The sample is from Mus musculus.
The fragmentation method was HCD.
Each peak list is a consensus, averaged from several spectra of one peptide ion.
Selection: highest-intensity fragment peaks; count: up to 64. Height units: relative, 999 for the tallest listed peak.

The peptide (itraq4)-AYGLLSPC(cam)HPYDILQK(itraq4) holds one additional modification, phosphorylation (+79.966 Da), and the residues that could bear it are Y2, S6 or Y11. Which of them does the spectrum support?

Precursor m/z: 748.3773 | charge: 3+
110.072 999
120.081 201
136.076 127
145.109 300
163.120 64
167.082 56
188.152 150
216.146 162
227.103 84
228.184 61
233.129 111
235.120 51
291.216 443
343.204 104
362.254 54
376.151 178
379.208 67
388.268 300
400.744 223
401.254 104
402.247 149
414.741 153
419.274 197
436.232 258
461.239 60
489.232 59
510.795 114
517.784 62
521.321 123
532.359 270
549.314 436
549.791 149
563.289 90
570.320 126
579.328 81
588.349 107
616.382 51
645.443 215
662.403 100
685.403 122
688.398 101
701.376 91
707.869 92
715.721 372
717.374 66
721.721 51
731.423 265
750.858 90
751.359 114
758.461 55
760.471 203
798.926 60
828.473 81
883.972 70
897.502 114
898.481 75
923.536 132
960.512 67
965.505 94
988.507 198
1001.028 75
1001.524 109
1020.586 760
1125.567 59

The peptide is (itraq4)-AYGLLS(ph)PC(cam)HPYDILQK(itraq4), with the modification on S6. Localization to S6 is in line with b3 at 436.232, b4 at 549.314 and b5 at 662.403; localization to Y2 is not. S6, not Y11, is consistent with y7 2+ at 510.795, y6 at 923.536 and y7 at 1020.586.

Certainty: very high
Ion assignments:
mz,ion
110.072,immonium H
136.076,immonium Y
145.109,whole tag
188.152,a1
216.146,b1
235.120,int HP
291.216,y1
376.151,int PYD
379.208,b2
402.247,y2-NH3
419.274,y2
436.232,b3
489.232,int PYDI
510.795,y7 2+
521.321,a4
532.359,y3
549.314,b4
563.289,b9-H3PO4 2+
570.320,y8-H2O 2+
579.328,y8 2+
645.443,y4
662.403,b5
707.869,y10 2+
715.721,precursor-H3PO4 3+
731.423,b6-H3PO4
750.858,b12-H3PO4 2+
751.359,b12-H3PO4 2+ M+1
760.471,y5
798.926,y12-H3PO4 2+
828.473,b7-H3PO4
883.972,y14-H3PO4 2+
923.536,y6
965.505,y15-H3PO4 2+
988.507,b8-H3PO4
1020.586,y7
1125.567,b9-H3PO4